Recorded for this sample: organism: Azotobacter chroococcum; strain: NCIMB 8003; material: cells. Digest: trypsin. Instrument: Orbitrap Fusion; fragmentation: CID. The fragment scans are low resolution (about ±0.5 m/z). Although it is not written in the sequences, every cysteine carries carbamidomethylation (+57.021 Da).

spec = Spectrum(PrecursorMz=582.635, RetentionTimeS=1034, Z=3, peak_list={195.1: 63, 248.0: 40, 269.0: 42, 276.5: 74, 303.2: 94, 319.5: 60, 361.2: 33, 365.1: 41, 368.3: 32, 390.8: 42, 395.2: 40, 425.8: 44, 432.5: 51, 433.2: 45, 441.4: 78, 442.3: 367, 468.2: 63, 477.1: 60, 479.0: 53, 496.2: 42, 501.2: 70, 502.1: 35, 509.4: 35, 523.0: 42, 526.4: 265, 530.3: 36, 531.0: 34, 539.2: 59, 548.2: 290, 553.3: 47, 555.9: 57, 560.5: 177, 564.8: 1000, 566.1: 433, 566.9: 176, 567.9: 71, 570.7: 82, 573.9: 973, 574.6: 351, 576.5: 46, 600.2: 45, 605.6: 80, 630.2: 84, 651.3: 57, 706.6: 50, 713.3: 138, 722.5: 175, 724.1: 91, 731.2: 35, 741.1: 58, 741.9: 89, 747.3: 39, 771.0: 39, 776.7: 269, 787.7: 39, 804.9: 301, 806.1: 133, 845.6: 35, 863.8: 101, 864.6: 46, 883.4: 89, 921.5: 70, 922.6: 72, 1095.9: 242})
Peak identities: y2 at 303.2, y4 at 560.5, y7 at 883.4, y7^2 at 442.3, y9^2 at 548.2, y14^2 at 741.1, y15^2 at 776.7, y16^2 at 804.9, b2 at 195.1, b8 at 651.3, b15^2 at 722.5, b15-18^2 at 713.3
ID: HGAGAGSIPDAHDKEKR
Match confidence: 99%
Chemical formula: C72H116N26O25 | Theoretical neutral mass: 1744.8605 Da | Explained intensity: 26% | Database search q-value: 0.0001 | Observed mass: 1744.883 Da | Order not shown by the fragments: G4-I8, P9-D10, A11-D13, K14-E15, K16-R17